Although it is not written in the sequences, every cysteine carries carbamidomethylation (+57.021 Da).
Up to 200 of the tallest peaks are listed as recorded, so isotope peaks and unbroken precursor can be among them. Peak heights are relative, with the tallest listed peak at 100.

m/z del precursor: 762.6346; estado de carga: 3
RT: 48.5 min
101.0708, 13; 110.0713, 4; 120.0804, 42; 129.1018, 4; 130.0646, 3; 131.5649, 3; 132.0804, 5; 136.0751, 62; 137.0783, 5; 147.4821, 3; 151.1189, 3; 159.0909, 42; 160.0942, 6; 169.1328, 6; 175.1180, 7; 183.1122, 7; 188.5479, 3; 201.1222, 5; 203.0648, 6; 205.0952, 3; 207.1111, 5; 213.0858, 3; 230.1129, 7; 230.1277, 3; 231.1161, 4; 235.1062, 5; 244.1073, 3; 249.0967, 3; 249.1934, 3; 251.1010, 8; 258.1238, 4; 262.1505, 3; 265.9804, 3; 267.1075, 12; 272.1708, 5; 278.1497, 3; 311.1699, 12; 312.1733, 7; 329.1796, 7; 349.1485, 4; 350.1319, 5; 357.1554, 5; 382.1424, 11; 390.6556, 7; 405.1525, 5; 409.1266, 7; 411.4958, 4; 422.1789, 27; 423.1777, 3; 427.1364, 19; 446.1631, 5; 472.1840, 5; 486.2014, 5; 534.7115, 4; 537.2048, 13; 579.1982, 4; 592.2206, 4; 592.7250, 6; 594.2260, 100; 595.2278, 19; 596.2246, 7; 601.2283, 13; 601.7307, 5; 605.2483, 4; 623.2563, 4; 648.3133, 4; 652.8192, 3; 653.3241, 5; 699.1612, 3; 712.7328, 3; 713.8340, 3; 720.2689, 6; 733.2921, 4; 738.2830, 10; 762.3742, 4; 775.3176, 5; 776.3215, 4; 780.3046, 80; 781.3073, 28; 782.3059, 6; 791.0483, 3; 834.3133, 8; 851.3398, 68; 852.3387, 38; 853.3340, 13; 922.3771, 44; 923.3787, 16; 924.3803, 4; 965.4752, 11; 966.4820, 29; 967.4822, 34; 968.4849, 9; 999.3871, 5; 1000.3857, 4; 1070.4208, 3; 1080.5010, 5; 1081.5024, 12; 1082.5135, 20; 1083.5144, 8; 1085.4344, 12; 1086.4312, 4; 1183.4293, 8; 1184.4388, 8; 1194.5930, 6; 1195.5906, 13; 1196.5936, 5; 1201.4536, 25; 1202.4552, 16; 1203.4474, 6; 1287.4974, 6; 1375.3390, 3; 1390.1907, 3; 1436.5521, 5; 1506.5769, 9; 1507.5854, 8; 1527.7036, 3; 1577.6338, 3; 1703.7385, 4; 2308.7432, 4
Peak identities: 175.1180 = y1, 262.1505 = y2, 422.1789 = y3, 537.2048 = y4, 594.2260 = y5, 780.3046 = y6, 390.6556 = y6++, 851.3398 = y7, 922.3771 = y8, 1085.4344 = y9, 1287.4974 = y11, 267.1075 = b2, 427.1364 = b3, 623.2563 = b5, 738.2830 = b6, 999.3871 = b9, 1201.4536 = b11, 601.2283 = b11++, 1506.5769 = b14, 405.1525 = y3-NH3, 382.1424 = y6-NH3++, 249.0967 = b2-H2O, 409.1266 = b3-H2O, 605.2483 = b5-H2O, 720.2689 = b6-H2O, 834.3133 = b8-H2O, 534.7115 = b10-H2O++, 1183.4293 = b11-H2O, 592.2206 = b11-H2O++, 203.0648 = int SD, 205.0952 = int GF, 207.1111 = int FS-CO, 230.1277 = int AW-CO, 235.1062 = int FS, 244.1073 = int WG, 258.1238 = int AW, 349.1485 = int GGFS, 350.1319 = int FSD, 357.1554 = int CPV, 472.1840 = int CPVD, 110.0713 = immonium H, 120.0804 = immonium F, 136.0751 = immonium Y, 159.0909 = immonium W, 137.0783 = immonium Y isotope, 160.0942 = immonium W isotope, 595.2278 = y5 isotope, 601.7307 = b11++ isotope, 781.3073 = y6 isotope, 782.3059 = y6 2nd isotope, 852.3387 = y7 isotope, 923.3787 = y8 isotope, 924.3803 = y8 2nd isotope, 1000.3857 = b9 isotope, 1086.4312 = y9 isotope, 1184.4388 = b11-H2O isotope, 1202.4552 = b11 isotope, 1507.5854 = b14 isotope
Peptide: EHCPVDGGFSDYAAWGDCSR - near certain, 99%
Mods: only the fixed ones; Elemental formula: C96H132N28O34S2; Theoretical neutral mass: 2284.8902 Da; Intensity explained: 69%; Backbone bonds with an ion: 14 of 19; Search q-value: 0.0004; Source protein: Uncharacterized protein LOC116303960 (LOC116303960, A0A6P8IT64); Observed mass: 2284.882 Da; Specificity: one end was not made by the enzyme

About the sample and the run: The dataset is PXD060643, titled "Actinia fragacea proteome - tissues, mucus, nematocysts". Sample from Actinia fragacea. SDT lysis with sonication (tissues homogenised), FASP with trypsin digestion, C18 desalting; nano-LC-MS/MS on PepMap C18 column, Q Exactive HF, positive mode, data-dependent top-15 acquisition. Recorded for this sample: extract: SDT buffer protein extract, trypsin digest. Digestion was done with trypsin. These spectra were measured on Q Exactive HF.